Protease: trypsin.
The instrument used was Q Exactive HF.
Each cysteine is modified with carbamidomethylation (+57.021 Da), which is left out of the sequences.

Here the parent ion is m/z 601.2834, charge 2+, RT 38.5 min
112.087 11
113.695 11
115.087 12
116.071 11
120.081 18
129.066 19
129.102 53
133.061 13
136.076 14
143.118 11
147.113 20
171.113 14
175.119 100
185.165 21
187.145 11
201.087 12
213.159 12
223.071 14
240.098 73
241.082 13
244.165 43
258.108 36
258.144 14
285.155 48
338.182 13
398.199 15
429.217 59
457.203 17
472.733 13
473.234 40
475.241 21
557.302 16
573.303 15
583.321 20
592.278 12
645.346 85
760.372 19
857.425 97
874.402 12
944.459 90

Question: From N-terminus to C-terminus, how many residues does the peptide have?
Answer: Number of residues: 10.

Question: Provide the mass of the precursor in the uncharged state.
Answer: That works out to 1200.552 Da: (m/z − 1.00728) × 2.

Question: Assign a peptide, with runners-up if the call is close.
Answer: EQSPDGLHYR (0.99)

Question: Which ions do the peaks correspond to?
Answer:
  175.119 y1
  338.182 y2
  475.241 y3
  645.346 y5
  760.372 y6
  857.425 y7
  429.217 y7²⁺
  944.459 y8
  472.733 y8²⁺
  258.108 b2
  240.098 b2-H2O
  241.082 b2-NH3
  592.278 p-H2O²⁺
  143.118 GL-CO internal
  171.113 GL internal
  112.087 immonium R-NH3
  136.076 immonium Y

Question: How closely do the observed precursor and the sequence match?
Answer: Theoretical m/z 601.2835; mass error -0.1 ppm.